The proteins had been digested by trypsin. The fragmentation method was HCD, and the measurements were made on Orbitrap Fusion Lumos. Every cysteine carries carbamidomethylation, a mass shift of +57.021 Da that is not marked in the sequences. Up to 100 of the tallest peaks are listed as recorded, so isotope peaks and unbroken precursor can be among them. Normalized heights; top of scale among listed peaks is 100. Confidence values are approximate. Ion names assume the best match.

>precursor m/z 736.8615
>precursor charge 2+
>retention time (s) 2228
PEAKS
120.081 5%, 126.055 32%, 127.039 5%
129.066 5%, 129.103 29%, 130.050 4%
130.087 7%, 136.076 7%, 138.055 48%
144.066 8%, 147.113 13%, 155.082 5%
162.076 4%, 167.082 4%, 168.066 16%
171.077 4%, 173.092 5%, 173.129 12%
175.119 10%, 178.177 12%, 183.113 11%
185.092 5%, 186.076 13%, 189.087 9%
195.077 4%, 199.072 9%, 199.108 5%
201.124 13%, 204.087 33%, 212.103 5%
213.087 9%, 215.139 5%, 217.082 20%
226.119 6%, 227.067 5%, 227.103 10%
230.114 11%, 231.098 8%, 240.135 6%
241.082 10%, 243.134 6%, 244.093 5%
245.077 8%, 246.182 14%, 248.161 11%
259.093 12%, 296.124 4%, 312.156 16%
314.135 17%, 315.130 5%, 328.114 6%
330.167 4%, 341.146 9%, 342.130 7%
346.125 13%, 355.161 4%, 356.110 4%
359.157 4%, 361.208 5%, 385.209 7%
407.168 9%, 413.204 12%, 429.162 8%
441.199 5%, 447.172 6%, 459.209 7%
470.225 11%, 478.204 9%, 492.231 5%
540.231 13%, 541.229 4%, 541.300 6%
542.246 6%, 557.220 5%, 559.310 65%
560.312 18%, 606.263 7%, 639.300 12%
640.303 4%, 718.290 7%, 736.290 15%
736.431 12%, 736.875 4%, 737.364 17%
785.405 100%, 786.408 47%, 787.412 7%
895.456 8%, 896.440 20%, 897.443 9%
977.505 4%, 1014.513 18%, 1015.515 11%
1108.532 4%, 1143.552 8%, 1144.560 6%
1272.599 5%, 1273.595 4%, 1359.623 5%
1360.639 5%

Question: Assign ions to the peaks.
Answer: 147.113 (y1 +K) | 246.182 (y2 +V) | 361.208 (y3 +D) | 559.310 (y5 +PT) | 785.405 (y7 +PE) | 1014.513 (y9 +TQ) | 1143.552 (y10 +E) | 1272.599 (y11 +E) | 1359.623 (y12 +S) | 201.124 (b2 +LS) | 330.167 (b3 +E) | 459.209 (b4 +E) | 129.103 (y1-H2O) | 130.087 (y1-NH3) | 541.300 (y5-H2O) | 895.456 (y8-H2O) | 896.440 (y8-NH3) | 183.113 (b2-H2O) | 312.156 (b3-H2O) | 441.199 (b4-H2O) | 542.246 (b5-H2O) | 173.129 (a2) | 296.124 (int. PTD-H2O) | 314.135 (int. PTD) | 328.114 (int. SEE-H2O) | 341.146 (int. ETQ-H2O) | 346.125 (int. SEE) | 355.161 (int. QPE) | 359.157 (int. ETQ) | 413.204 (int. PTDV) | 447.172 (int. SEET) | 540.231 (int. PEPTD) | 639.300 (int. PEPTDV) | 541.229 (int. PEPTD M+1) | 560.312 (y5 M+1) | 640.303 (int. PEPTDV M+1) | 786.408 (y7 M+1) | 787.412 (y7 M+2) | 897.443 (y8-NH3 M+1) | 1015.515 (y9 M+1) | 1144.560 (y10 M+1) | 1273.595 (y11 M+1)

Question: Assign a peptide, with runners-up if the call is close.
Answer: LSEETQPEPTDVK (99%)

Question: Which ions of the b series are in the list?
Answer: b2, b3 and b4.

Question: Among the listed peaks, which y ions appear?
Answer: y1, y2, y3, y5, y7, y9, y10, y11 and y12.